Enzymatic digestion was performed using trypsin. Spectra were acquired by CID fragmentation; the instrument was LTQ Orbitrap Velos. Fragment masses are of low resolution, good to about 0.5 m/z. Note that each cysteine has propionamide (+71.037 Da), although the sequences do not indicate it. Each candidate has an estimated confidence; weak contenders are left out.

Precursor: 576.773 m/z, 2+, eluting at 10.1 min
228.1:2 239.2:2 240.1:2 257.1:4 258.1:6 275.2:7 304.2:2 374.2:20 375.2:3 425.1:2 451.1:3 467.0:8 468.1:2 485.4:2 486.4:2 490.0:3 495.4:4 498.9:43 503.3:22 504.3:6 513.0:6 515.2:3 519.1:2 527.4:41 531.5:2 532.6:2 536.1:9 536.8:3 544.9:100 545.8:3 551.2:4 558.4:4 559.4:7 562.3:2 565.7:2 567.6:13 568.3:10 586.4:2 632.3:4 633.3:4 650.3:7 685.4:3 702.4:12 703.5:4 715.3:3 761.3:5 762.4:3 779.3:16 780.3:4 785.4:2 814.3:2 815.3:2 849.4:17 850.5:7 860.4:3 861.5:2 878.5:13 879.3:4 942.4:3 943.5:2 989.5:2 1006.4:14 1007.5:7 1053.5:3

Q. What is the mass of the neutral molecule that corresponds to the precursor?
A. That works out to 1151.531 Da: (m/z − 1.00728) × 2.

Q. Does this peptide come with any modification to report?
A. Yes. Modification list: oxidation on M3 and oxidation on M4.

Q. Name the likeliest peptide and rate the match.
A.
#1 VGM(+15.99)M(+15.99)QAEVQK (confidence 0.99)

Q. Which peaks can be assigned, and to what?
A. 275.2 = y2, 374.2 = y3, 503.3 = y4, 702.4 = y6, 849.4 = y7, 498.9 = y8^2, 1053.5 = y9, 527.4 = y9^2, 304.2 = b3, 451.1 = b4, 650.3 = b6, 779.3 = b7, 878.5 = b8, 1006.4 = b9, 257.1 = y2-H2O, 258.1 = y2-NH3, 685.4 = y6-NH3, 562.3 = b5-NH3, 632.3 = b6-H2O, 633.3 = b6-NH3, 761.3 = b7-H2O, 860.4 = b8-H2O, 989.5 = b9-NH3, 551.2 = a5, 567.6 = precursor-H2O^2, 375.2 = y3+i, 504.3 = y4+i, 703.5 = y6+i, 780.3 = b7+i, 850.5 = y7+i, 879.3 = b8+i, 1007.5 = b9+i

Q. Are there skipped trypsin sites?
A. None.